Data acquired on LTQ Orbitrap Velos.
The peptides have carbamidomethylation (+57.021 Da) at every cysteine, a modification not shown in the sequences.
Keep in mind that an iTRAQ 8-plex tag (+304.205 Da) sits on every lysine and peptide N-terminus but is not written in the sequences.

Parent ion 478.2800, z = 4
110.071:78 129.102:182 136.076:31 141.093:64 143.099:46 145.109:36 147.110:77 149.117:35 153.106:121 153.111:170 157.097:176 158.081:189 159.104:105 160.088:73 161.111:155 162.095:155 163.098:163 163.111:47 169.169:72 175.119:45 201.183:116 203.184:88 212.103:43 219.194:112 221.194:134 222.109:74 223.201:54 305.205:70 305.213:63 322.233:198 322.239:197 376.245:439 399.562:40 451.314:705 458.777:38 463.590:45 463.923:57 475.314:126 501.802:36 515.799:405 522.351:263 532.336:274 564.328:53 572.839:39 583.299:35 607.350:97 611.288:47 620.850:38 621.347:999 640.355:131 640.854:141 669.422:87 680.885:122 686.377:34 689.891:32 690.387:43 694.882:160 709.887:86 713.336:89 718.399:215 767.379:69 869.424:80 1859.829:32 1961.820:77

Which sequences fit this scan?
AVGVERNPNFAK
Probability correct: 99%

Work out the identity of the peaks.
129.102	internal-VG-CO
157.097	internal-VG
212.103	internal-NP
305.213	cleaved tag
376.245	b(1)
451.314	y(1)
458.777	b(6)²⁺
475.314	b(2)
515.799	b(7)²⁺
522.351	y(2)
532.336	b(3)
564.328	b(8)²⁺
621.347	b(9)²⁺
640.355	y(8)²⁺
640.854	y(8)²⁺+i
669.422	y(3)
680.885	y(9)-H2O²⁺
686.377	b(10)-NH3²⁺
689.891	y(9)²⁺
690.387	y(9)²⁺+i
694.882	b(10)²⁺
709.887	y(10)-NH3²⁺
718.399	y(10)²⁺

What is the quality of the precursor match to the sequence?
A theoretical m/z of 478.2822 puts the error at -4.5 ppm.

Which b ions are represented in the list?
b1, b2, b3, b6, b7, b8, b9 and b10.

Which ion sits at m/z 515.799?
That's b(7)²⁺ at m/z 515.799, in other words the first 7 residues (AVGVERN), charge 2+.

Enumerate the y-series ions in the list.
y1, y2, y3, y8, y9 and y10.